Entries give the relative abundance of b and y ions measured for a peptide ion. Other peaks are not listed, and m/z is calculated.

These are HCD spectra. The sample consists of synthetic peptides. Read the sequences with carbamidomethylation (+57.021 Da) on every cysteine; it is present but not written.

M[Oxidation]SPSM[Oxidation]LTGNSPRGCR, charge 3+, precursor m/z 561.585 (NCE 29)
175.119 | 3% y1
235.075 | 25% b2
366.682 | 2% y6^2
392.171 | 2% y3
452.214 | 13% y8^2
502.738 | 25% y9^2
559.280 | 28% y10^2
632.798 | 17% y11^2
645.325 | 2% y5
676.314 | 24% y12^2
724.840 | 100% y13^2
768.356 | 15% y14^2

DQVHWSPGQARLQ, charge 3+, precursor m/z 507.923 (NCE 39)
147.076 | 22% y1
244.093 | 36% b2
260.160 | 14% y2
308.182 | 1% y5^2
333.653 | 1% b5^2
343.161 | 7% b3
385.219 | 22% y7^2
416.262 | 19% y3
425.696 | 1% b7^2
428.735 | 1% y8^2
454.206 | 1% b8^2
480.220 | 49% b4
487.299 | 97% y4
590.305 | 2% y10^2
615.357 | 61% y5
631.805 | 2% b11^2
666.299 | 21% b5
672.379 | 100% y6
753.331 | 38% b6
769.432 | 42% y7
856.464 | 9% y8
907.406 | 3% b8
1042.543 | 8% y9

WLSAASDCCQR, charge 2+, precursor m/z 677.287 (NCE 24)
175.119 | 20% y1
300.171 | 41% b2
303.178 | 2% y2
387.203 | 11% b3
463.208 | 3% y3
527.706 | 4% y9^2
584.248 | 3% y10^2
623.239 | 26% y4
731.336 | 45% b7
738.266 | 11% y5
825.298 | 31% y6
896.335 | 35% y7
967.372 | 23% y8
1054.404 | 100% y9
1167.488 | 7% y10
1179.456 | 3% b10

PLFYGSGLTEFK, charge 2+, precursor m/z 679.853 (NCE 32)
147.113 | 43% y1
211.144 | 100% b2
294.181 | 21% y2
358.213 | 36% b3
423.224 | 6% y3
524.271 | 14% y4
694.377 | 6% y6
781.409 | 10% y7
838.430 | 50% y8
1001.494 | 54% y9
1148.562 | 73% y10
1261.646 | 22% y11

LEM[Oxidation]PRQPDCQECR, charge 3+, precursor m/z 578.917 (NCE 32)
175.119 | 5% y1
243.134 | 18% b2
335.150 | 12% y2
390.169 | 5% b3
464.192 | 7% y3
482.684 | 5% y7^2
592.251 | 7% y4
624.764 | 4% y9^2
673.290 | 100% y10^2
746.808 | 60% y11^2
752.281 | 20% y5
811.329 | 30% y12^2
867.308 | 5% y6
964.361 | 7% y7
983.461 | 2% b8
1092.420 | 3% y8

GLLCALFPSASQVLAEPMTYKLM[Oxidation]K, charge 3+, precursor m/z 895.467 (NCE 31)
147.113 | 29% y1
171.113 | 33% b2
268.167 | 13% y4^2
284.197 | 35% b3
294.148 | 22% y2
407.232 | 19% y3
444.228 | 9% b4
514.269 | 10% y8^2
515.265 | 40% b5
535.327 | 21% y4
614.309 | 11% y10^2
628.349 | 26% b6
698.391 | 18% y5
720.385 | 9% y12^2
775.417 | 17% b7
799.438 | 16% y6
955.492 | 83% y17^2
1027.531 | 100% y8
1029.026 | 26% y18^2
1030.539 | 25% b10
1085.568 | 12% y19^2
1139.584 | 13% b21^2
1156.574 | 30% y9
1227.611 | 45% y10
1340.695 | 52% y11
1439.764 | 22% y12

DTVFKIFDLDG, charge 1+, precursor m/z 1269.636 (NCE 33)
217.082 | 9% b2
316.150 | 72% b3
463.219 | 47% b4
591.314 | 15% b5
704.398 | 100% b6
807.425 | 13% y7
851.466 | 24% b7
954.493 | 9% y8
966.493 | 16% b8
1079.577 | 9% b9
1194.604 | 6% b10

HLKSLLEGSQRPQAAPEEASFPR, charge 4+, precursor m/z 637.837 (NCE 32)
251.150 | 45% b2
272.172 | 18% y2
466.727 | 68% y8^2
492.276 | 25% b13^3
506.272 | 28% y4
515.955 | 38% b14^3
539.634 | 41% b15^3
577.309 | 47% y5
579.361 | 11% b5
706.352 | 51% y6
737.910 | 23% b13^2
773.428 | 57% b14^2
792.400 | 16% y14^2
808.947 | 100% b15^2
835.394 | 41% y7
835.916 | 19% y15^2
864.427 | 49% y16^2
921.995 | 23% b17^2
928.948 | 47% y17^2
932.447 | 66% y8